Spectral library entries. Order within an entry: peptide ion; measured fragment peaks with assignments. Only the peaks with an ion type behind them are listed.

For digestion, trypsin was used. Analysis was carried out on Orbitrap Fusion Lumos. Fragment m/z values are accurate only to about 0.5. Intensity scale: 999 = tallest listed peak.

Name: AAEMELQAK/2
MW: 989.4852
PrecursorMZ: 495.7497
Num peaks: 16
104.10 37 Imm-M
115.08 907 a2
129.11 225 y1-18
143.13 999 b2
147.18 278 y1
200.11 65 y2-18
201.14 269 y2-17
218.11 304 y2
272.09 246 b3
346.20 288 y3
459.31 597 y4
486.73 167 parent-18^2+
588.26 674 y5
719.36 959 y6
848.36 710 y7
919.39 83 y8
Assignment confidence: 99%